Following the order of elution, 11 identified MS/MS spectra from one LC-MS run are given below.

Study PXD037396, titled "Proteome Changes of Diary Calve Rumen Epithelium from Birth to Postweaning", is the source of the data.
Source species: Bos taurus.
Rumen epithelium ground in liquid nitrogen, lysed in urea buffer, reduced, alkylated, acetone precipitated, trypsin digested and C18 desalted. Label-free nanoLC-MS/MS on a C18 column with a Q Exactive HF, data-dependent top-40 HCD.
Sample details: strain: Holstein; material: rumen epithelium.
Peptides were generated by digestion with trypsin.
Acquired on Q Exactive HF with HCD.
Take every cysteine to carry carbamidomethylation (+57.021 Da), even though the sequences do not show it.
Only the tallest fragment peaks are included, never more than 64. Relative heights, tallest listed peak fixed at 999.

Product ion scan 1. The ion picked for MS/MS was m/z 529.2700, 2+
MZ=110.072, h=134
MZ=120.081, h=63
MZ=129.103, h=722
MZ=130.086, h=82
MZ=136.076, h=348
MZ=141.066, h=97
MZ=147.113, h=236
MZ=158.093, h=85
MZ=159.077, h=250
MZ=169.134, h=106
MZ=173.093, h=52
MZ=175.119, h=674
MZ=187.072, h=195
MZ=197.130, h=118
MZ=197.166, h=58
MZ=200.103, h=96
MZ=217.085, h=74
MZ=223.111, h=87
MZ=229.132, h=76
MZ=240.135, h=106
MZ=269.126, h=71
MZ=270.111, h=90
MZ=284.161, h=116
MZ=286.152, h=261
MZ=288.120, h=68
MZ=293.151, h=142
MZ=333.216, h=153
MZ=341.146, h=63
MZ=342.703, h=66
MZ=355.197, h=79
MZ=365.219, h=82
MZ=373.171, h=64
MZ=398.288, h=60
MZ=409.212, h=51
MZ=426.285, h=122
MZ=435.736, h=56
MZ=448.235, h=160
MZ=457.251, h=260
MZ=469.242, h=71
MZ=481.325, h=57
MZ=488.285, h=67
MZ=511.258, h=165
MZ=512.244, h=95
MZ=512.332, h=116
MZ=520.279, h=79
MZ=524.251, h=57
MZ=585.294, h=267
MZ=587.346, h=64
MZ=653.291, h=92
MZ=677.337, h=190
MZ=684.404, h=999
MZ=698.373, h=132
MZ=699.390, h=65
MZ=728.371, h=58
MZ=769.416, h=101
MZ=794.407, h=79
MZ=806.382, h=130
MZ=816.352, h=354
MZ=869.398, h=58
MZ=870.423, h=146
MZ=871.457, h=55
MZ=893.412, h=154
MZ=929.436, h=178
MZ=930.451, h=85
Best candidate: KIYEDAYR (confidence 98%)
PTMs: none; Protein: Transcription factor A, mitochondrial (TFAM, Q0II87)
Matched peaks:
175.119  y1
816.352  y6
136.076  immonium Y
929.436  y7
653.291  y5
158.093  y1-NH3
524.251  y4
Apparently also in the isolation window: GETALHMAAR, 2+, precursor 528.77. Ions: b2 187.072, b3 288.120, y4 448.235, y5 585.294, y6 698.373, y7 769.416

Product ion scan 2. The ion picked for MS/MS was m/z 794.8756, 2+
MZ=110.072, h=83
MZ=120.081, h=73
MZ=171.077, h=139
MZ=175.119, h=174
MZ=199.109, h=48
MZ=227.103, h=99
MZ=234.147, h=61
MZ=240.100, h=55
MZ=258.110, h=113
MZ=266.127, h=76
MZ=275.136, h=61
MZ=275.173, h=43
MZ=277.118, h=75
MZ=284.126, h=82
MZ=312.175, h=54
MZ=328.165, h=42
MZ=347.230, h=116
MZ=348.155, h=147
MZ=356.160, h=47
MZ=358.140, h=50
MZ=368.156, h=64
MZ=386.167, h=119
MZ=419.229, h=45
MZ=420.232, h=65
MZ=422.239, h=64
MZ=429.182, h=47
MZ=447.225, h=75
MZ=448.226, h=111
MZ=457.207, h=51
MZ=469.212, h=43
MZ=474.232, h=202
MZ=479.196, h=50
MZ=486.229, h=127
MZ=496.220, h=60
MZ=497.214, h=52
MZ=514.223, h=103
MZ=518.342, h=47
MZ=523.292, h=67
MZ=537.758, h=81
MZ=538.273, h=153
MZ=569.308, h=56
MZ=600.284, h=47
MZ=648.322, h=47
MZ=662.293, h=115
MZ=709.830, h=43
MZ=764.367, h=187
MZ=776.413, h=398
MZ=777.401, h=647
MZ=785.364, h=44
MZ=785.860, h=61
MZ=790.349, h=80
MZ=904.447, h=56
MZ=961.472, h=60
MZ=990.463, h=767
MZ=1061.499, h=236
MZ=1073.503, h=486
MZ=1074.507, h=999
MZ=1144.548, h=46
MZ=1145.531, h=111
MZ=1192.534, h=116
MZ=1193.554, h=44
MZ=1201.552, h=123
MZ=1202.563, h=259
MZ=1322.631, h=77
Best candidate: LGPEMAPEPEPEHR (confidence 99%)
PTMs: none; Protein: Family with sequence similarity 83 member H (FAM83H, A0A3Q1M4P9)
Matched peaks:
990.463  y8
1061.499  y9
764.367  y6
175.119  y1
538.273  y4
1192.534  y10
110.072  immonium H
284.126  internal GPE
312.175  y2
358.140  internal PEM
429.182  internal PEMA

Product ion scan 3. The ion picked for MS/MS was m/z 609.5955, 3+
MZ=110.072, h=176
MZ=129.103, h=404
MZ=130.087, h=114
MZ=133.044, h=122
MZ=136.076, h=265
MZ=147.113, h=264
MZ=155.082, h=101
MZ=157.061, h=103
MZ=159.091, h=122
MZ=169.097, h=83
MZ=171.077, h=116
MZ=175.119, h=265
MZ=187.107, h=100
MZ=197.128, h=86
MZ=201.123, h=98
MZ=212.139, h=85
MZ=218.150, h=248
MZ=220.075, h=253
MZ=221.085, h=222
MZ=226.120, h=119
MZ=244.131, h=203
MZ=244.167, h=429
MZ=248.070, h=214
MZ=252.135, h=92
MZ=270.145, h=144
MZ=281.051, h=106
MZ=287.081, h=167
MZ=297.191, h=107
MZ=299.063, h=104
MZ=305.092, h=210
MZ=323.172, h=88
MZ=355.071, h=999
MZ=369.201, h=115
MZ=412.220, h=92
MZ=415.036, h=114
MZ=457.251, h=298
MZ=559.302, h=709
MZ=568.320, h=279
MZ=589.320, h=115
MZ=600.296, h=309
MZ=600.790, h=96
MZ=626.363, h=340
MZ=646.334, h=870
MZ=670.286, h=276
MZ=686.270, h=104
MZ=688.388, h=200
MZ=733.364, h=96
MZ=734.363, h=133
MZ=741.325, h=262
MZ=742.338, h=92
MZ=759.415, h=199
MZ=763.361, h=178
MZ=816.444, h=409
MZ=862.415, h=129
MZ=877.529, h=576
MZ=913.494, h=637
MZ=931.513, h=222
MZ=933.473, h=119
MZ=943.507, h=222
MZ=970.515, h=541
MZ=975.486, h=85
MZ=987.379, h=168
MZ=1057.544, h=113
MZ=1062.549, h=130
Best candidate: LGHSCMWDVAGEDGHR (confidence 90%)
PTMs: only the fixed ones; Protein: Bcl-2/adenovirus E1B 19 kDa-interacting protein 2-like protein (BNIPL, Q17QP4)
Matched peaks:
670.286  y6
175.119  y1
741.325  y7
110.072  immonium H
987.379  b8
159.091  immonium W
133.044  immonium C(cam)
369.201  y3
686.270  b6
Apparently also in the isolation window: CSGPGLSPGMVR, 2+, precursor 609.29. Ions: b2 248.070, b3 305.092, y5 559.302, y6 646.334, y7 759.415, y9 913.494, y10 970.515, y11 1057.544

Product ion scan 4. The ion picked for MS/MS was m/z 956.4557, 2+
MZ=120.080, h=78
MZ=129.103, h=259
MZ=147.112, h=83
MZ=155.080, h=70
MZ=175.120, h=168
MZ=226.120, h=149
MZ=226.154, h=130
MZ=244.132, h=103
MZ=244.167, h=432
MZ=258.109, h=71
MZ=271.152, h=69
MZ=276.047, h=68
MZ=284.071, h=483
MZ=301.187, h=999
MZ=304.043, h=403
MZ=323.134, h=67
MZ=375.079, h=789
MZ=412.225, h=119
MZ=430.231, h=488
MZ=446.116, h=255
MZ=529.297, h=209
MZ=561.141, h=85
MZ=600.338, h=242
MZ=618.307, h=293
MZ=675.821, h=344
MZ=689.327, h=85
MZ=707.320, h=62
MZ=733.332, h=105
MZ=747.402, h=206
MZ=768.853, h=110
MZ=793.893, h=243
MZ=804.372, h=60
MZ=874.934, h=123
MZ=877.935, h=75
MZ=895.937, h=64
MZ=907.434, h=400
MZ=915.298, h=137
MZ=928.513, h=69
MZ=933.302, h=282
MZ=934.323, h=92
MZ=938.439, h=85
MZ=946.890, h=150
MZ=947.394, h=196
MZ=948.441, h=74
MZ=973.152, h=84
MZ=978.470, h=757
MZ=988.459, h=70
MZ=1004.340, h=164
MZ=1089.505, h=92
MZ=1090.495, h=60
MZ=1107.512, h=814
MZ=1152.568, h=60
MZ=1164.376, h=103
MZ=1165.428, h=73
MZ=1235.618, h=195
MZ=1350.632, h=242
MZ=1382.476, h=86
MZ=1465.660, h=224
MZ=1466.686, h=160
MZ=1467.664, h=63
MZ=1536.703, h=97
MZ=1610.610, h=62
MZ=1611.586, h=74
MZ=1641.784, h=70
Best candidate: GGRPNELEAPMPSWQSR (confidence 90%)
PTMs: none; Protein: Family with sequence similarity 98 member C (FAM98C, G3N060)
Matched peaks:
907.434  b9-NH3
175.120  y1
1641.784  y14
988.459  y8
271.152  b3
707.320  y12-NH3++
1152.568  b11

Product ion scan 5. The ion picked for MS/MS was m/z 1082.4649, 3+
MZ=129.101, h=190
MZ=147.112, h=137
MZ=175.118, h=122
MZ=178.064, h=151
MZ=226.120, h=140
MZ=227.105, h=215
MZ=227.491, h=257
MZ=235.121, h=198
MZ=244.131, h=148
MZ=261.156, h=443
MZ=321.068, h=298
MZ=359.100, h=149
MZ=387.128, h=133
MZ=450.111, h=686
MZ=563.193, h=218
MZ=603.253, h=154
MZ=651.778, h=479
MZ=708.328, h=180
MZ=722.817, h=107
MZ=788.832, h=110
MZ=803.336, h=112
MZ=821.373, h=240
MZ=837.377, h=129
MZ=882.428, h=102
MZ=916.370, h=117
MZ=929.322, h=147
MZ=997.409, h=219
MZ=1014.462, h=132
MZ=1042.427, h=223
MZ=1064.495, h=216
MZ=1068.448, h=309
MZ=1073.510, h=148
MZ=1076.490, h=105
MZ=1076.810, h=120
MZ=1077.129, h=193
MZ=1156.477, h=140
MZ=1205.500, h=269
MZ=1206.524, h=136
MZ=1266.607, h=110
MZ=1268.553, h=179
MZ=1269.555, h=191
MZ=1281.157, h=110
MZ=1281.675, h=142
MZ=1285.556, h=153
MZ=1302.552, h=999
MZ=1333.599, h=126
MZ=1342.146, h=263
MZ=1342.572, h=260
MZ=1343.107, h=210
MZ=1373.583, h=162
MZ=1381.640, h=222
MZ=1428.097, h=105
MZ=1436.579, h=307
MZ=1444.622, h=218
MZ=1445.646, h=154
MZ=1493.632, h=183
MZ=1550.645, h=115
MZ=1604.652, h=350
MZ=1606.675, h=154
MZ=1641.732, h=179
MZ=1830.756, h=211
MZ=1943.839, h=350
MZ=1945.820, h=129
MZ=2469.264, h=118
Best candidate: CCELPALRDEEACPELPHACSCSEINK (confidence 99%)
PTMs: only the fixed ones; Protein: Collagen alpha-1(XIV) chain (COL14A1, E1BA17)
Matched peaks:
1302.552  y11
450.111  b3
651.778  y11++
261.156  y2
1604.652  b13
1943.839  b16
1068.448  y9
1436.579  b24++
321.068  b2
1205.500  y10
821.373  y14++
997.409  y8
563.193  b4
1444.622  b12
227.105  internal PE
1830.756  b15
235.121  internal PH
129.101  y1-H2O
708.328  y12++
1641.732  y14
1373.583  b11
603.253  y10++
244.131  y2-NH3
147.112  y1
837.377  y7
1333.599  y23-NH3++
722.817  b12++

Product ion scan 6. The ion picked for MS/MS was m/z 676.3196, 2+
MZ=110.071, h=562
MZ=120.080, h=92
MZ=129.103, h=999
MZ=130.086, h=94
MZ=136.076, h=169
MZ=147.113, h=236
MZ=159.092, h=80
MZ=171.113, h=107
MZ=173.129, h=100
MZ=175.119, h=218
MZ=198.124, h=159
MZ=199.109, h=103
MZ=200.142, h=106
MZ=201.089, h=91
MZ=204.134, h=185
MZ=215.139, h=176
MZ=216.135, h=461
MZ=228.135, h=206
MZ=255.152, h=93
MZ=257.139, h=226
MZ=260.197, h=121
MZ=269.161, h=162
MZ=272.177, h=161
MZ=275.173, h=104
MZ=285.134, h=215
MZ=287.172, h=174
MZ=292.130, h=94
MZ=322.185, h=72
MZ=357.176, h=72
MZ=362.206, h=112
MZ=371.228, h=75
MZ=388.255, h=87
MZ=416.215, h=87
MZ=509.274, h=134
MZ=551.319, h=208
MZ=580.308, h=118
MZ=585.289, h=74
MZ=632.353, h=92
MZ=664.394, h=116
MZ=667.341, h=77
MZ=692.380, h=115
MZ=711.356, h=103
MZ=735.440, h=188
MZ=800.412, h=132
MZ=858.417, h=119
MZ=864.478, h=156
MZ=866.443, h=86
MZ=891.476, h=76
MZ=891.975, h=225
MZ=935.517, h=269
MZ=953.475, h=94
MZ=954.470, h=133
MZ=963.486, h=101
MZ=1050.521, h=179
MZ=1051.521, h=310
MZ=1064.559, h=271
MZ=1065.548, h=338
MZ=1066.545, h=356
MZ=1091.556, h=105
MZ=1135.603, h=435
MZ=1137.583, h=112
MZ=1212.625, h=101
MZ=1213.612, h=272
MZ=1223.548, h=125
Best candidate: KSDYFMAFSAGK (confidence 99%)
PTMs: none
Matched peaks:
129.103  y1-H2O
216.135  b2
147.113  y1
204.134  y2
136.076  immonium Y
198.124  b2-H2O
509.274  y5
1223.548  y11
858.417  y8
580.308  y6
362.206  y4
275.173  y3
199.109  b2-NH3
711.356  y7
130.086  y1-NH3
120.080  immonium F
Apparently also in the isolation window: SKAEAEALYQIK, 2+, precursor 675.87. Ions: y2 260.197, b3 287.172, y3 388.255, b4 416.215, y4 551.319, y6 735.440, b8 800.412, y8 935.517, b9 963.486, y9 1064.559, y10 1135.603

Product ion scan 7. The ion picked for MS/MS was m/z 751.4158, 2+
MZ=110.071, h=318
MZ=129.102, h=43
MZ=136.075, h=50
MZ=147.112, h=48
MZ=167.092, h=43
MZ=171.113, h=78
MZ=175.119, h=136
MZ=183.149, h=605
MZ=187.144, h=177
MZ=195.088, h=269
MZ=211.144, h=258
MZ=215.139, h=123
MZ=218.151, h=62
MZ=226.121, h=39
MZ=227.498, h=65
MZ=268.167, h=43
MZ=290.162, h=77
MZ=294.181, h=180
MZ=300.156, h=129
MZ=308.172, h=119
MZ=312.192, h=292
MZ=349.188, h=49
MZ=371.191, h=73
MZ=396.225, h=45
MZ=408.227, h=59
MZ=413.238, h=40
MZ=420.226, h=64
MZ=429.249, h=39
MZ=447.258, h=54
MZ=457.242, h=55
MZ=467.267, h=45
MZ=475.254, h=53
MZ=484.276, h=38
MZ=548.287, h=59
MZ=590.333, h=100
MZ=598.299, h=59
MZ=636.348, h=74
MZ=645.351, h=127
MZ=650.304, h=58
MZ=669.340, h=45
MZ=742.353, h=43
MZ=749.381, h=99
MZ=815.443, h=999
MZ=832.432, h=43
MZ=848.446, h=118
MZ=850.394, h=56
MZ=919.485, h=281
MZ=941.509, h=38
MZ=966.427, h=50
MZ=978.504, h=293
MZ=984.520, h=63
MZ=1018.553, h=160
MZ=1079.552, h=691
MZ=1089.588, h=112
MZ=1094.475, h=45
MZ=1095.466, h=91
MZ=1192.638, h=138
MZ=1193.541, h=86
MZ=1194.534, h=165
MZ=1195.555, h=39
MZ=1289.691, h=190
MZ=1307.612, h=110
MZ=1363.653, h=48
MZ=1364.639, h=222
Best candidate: LGELAVAVVTSDTAR (confidence 90%)
PTMs: none
Matched peaks:
919.485  y9
1018.553  y10
175.119  y1
300.156  b3
848.446  y8
1089.588  y11
749.381  y7
171.113  b2
650.304  y6
413.238  b4
484.276  b5

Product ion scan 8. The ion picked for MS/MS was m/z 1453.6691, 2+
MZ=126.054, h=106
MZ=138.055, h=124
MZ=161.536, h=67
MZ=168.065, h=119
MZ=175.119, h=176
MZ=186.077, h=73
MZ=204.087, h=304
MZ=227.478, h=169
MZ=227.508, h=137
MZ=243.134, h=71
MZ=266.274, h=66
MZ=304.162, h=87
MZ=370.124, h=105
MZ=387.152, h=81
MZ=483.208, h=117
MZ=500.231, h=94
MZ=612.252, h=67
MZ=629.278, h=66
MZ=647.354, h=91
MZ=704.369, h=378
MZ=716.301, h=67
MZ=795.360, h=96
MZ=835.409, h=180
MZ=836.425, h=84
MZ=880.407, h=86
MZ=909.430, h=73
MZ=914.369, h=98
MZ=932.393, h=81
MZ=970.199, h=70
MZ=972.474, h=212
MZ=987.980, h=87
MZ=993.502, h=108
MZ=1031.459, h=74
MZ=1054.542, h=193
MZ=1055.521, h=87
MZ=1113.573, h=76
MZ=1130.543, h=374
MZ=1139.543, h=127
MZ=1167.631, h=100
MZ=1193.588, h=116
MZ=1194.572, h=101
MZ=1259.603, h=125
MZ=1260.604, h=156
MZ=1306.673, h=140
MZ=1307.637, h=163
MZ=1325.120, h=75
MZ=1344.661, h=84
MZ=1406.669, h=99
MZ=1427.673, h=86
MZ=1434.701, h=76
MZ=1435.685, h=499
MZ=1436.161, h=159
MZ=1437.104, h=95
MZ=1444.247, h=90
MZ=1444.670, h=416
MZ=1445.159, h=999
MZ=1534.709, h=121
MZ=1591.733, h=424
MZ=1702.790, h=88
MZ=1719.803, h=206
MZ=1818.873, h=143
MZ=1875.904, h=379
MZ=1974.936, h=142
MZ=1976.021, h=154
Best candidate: QEELESTDVGVQGGAFEGTHMGPFVER (confidence 99%)
PTMs: none; Protein: EH-domain containing 2 (EHD2, Q2KJ47)
Matched peaks:
1445.159  p-NH3++
1591.733  y15
1444.670  p-H2O++
1875.904  y18
704.369  y6
1130.543  y10
972.474  y8
1719.803  y16
835.409  y7
175.119  y1
1260.604  y24++
1818.873  y17
1974.936  y19
1139.543  y22++
1259.603  y11
1534.709  y14
483.208  b4-NH3
370.124  b3-NH3
1406.669  y12
914.369  b8-H2O
500.231  b4
647.354  y5
1702.790  y16-NH3
304.162  y2
987.980  y19++
1055.521  y9-H2O
387.152  b3
932.393  b8
1325.120  y25++
1031.459  b9
243.134  internal EL
716.301  b6
612.252  b5-NH3
629.278  b5

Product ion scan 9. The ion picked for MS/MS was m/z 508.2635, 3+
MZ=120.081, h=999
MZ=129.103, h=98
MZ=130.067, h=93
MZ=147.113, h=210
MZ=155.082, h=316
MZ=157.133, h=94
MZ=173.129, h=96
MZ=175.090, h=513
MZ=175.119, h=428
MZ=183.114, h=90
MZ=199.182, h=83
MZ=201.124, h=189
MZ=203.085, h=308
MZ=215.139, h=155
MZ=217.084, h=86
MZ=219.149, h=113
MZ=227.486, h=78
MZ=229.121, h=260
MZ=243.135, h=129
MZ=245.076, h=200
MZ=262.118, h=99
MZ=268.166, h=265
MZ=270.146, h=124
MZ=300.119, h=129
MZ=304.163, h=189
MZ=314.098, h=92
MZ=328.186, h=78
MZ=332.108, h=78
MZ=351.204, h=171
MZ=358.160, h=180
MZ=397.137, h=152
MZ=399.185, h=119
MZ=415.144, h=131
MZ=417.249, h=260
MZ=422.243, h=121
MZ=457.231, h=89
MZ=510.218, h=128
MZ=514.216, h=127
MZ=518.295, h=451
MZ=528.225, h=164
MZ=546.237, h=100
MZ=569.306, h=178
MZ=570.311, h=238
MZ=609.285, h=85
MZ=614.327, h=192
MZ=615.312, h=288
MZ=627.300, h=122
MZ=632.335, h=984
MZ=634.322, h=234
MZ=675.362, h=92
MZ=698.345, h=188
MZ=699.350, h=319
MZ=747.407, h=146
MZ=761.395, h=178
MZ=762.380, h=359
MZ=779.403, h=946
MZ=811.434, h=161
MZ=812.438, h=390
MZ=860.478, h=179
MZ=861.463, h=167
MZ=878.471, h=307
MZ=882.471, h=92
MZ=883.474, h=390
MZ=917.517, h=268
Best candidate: LDESTVVFNTLER (confidence 99%)
PTMs: none
Matched peaks:
120.081  immonium F
632.335  y5
779.403  y6
518.295  y4
175.119  y1
762.380  y6-NH3
878.471  y7
615.312  y5-NH3
229.121  b2
417.249  y3
245.076  internal DE
614.327  y5-H2O
201.124  a2
304.163  y2
358.160  b3
761.395  y6-H2O
528.225  b5-H2O
215.139  internal TL
243.135  internal LE
627.300  b6-H2O
546.237  b5
262.118  internal FN
314.098  internal DES-H2O
217.084  internal ES
332.108  internal DES
Apparently also in the isolation window: MAIEFAGFK, 2+, precursor 507.26. Ions: y1 147.113, b2 203.085, y3 351.204, y5 569.306, y7 811.434, y8 882.471

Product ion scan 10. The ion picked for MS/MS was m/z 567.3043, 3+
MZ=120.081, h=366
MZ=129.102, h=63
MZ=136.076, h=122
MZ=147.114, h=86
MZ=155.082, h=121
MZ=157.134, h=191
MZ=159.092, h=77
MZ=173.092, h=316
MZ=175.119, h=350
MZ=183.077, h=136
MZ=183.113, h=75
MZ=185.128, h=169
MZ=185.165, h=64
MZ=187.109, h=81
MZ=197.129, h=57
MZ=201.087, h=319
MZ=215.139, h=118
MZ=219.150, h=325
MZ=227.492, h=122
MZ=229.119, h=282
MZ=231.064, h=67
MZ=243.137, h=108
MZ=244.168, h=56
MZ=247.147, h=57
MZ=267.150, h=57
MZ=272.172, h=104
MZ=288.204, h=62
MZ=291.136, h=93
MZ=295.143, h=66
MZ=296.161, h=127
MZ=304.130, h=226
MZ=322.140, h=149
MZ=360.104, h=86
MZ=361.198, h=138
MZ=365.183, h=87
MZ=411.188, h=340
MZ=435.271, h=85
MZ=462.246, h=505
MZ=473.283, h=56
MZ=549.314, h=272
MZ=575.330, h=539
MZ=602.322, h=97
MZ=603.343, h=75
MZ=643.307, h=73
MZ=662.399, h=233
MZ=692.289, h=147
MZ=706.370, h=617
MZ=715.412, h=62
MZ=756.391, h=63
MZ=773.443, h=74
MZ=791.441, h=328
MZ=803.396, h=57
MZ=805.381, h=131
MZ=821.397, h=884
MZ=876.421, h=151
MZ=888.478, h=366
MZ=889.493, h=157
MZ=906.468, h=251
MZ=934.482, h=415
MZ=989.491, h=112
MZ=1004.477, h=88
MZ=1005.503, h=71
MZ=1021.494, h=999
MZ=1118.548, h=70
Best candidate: LALGGGLELALGCHYR (confidence 90%)
PTMs: only the fixed ones; Protein: Peroxisomal bifunctional enzyme (EHHADH, A0AAA9SND8)
Matched peaks:
175.119  y1
157.134  a2
185.128  b2
876.421  y7
692.289  y5
805.381  y6
136.076  immonium Y
989.491  y8
1118.548  y9
Apparently also in the isolation window: EALDMLTWR, 2+, precursor 567.79. Ions: b2 201.087, y2 361.198, y3 462.246, y4 575.330, y5 706.370, y6 821.397, y7 934.482

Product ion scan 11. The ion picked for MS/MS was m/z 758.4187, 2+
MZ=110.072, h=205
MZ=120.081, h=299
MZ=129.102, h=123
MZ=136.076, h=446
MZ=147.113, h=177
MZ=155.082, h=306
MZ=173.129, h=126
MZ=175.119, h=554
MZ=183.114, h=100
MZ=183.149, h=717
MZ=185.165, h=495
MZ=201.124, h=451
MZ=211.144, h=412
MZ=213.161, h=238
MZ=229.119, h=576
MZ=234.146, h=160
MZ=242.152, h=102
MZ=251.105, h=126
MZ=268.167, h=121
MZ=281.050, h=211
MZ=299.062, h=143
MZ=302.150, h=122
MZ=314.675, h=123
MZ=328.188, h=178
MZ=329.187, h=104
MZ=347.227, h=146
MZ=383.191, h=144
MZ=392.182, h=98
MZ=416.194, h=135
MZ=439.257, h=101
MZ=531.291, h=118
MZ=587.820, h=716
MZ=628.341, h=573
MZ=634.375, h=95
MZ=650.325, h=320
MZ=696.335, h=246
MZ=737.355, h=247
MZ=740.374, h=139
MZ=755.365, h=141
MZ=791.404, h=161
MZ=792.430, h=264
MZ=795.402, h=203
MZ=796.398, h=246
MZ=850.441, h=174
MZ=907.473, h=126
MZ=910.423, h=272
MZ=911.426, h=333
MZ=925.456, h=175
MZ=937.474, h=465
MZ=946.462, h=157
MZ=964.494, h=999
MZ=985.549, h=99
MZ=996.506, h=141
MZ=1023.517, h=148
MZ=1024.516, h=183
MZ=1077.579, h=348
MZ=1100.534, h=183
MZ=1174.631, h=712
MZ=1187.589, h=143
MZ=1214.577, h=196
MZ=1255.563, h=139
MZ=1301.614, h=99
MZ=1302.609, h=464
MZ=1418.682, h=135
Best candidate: LDLPIGDSASSLLSK (confidence 99%)
PTMs: none; Protein: CTP synthase 2 (CTPS2, Q1RMS2)
Matched peaks:
964.494  y10
587.820  y12++
1174.631  y12
229.119  b2
201.124  a2
1077.579  y11
147.113  y1
234.146  y2
347.227  y3
383.191  internal PIGD
907.473  y9
129.102  y1-H2O
268.167  internal PIG
439.257  b4
634.375  y6
Apparently also in the isolation window: LVDYLDVGFDTTR, 2+, precursor 757.38. Ions: y1 175.119, b2 213.161, b3 328.188, y6 696.335, y7 795.402, y8 910.423, y9 1023.517